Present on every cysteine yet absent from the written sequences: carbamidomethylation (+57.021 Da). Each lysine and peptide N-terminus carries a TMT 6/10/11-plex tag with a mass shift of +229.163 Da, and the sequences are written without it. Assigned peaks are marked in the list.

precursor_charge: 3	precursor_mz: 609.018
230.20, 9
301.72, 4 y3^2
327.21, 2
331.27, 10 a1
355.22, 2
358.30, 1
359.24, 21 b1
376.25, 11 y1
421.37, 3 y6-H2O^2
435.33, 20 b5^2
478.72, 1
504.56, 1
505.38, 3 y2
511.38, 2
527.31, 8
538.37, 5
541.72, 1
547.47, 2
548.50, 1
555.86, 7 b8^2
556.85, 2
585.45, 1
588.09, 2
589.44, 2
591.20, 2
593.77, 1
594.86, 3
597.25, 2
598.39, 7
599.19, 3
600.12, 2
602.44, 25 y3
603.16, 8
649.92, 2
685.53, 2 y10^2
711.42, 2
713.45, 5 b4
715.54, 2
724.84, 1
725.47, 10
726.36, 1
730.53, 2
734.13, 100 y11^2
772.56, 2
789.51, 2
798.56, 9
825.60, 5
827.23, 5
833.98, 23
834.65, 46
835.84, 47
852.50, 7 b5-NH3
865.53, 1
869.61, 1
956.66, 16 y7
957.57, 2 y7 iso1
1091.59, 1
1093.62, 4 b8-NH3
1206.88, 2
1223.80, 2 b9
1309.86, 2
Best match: EPAWRPSGIPEK - secure
Theoretical neutral mass: 1824.0300 Da | Bond coverage: 8 of 11 | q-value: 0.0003 | Protein: Polyamine-modulated factor 1 (PMF1, Q6P1K2) | Position in protein: 120-131 | Protein's organism: Homo sapiens | Measured neutral mass: 1824.032 Da | Stretches of unproven order: A3-W4, P6-G8

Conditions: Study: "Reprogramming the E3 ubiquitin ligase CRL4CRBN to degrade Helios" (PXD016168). Organism: Homo sapiens. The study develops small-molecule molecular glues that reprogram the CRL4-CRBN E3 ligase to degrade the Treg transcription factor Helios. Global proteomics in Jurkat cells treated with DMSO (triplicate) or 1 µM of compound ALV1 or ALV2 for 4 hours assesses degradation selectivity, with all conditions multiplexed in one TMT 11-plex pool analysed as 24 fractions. Recorded for this sample: run type: fraction series; strain: Jurkat; material: cells; health: T-cell acute lymphoblastic leukemia cell line; time: 4 hours; tmt channels: vehicle (DMSO) x3, ALV1 1 µM, ALV2 1 µM; fraction: 13. Enzymatic digestion was performed using trypsin. Mass spectrometer Orbitrap Fusion Lumos, fragmentation CID. Fragments were measured at unit resolution, so match them within 0.5 m/z.